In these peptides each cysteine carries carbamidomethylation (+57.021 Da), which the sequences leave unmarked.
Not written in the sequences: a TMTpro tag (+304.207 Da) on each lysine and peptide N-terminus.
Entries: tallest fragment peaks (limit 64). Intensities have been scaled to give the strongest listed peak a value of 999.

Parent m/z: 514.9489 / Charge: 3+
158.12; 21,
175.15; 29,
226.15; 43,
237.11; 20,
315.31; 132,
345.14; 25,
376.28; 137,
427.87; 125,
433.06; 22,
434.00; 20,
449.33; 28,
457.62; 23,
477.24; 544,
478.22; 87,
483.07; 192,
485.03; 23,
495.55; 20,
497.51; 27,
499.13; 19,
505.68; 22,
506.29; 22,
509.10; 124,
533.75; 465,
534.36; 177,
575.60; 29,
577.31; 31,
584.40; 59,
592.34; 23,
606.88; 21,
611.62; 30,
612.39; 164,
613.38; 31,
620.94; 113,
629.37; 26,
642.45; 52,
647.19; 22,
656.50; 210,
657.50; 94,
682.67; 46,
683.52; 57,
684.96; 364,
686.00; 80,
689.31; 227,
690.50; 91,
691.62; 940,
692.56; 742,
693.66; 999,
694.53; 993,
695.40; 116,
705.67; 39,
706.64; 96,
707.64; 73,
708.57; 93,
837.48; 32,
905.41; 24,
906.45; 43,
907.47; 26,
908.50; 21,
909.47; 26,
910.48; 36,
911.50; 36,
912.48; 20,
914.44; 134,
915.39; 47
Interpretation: APRPQPDSSAGR
P(correct): 99%
Share of listed intensity explained: 36%; Bonds covered: 9 of 11; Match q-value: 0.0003; Species: Rattus norvegicus
Matched peaks: [(158.12, "y1-NH3"), (175.15, "y1"), (315.31, "b3++"), (345.14, "y7++"), (376.28, "b1"), (427.87, "b5++"), (477.24, "y5"), (478.22, "y5 13C"), (509.10, "parent-H2O+++"), (533.75, "b7++"), (577.31, "b8++"), (584.40, "y11++"), (592.34, "y6"), (620.94, "b9++"), (629.37, "b3"), (656.50, "b10++"), (684.96, "b11++"), (689.31, "y7"), (690.50, "y7 13C"), (708.57, "b4-H2O"), (837.48, "b5-NH3"), (914.44, "y9"), (915.39, "y9 13C")]

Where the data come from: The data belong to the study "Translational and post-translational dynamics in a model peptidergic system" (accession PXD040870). organism=Rattus norvegicus. The sample: strain: Sprague Dawley; material: supraoptic nucleus (neuronal cell bodies); group: treatments mixed within TMT plex: control and 48 h water deprivation; fraction: 12. The protein sample was treated with trypsin for digestion. Fragmentation was carried out by CID, with Orbitrap Fusion Lumos as the instrument. Fragment tolerance: 0.5 m/z.